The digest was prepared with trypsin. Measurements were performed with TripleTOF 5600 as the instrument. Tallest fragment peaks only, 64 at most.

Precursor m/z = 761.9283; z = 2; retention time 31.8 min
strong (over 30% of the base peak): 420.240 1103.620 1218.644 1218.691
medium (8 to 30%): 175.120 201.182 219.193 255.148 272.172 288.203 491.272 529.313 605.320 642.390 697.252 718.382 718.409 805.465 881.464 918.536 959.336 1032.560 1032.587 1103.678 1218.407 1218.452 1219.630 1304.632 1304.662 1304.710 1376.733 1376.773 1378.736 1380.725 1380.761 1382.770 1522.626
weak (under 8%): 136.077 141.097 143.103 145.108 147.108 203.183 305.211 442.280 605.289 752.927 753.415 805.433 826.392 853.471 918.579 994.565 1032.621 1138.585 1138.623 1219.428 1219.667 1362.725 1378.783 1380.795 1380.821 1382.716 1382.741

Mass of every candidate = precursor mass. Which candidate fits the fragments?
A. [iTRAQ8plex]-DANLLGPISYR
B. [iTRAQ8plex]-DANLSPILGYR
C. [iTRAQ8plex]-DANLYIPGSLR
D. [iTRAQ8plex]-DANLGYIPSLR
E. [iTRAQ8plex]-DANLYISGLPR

Answer: E
Per candidate, the matched b and y ions number 9 for A, 10 for B, 14 for C, 10 for D and 16 for E.

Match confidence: 99%
Peak labels:
y1 175.12
y2 272.17
y4 442.28
y5 529.31
y6 642.39
y7 805.47
y8 918.54
y9 1032.59
y10 1103.62
b1 420.24
b2 491.27
b3 605.32
b4 718.41
b5 881.46
b6 994.57
b8 1138.62
y2-NH3 255.15
a5 853.47
precursor-H2O(2+) 752.93
precursor-NH3(2+) 753.42
imm(Y) 136.08
cleaved tag 305.21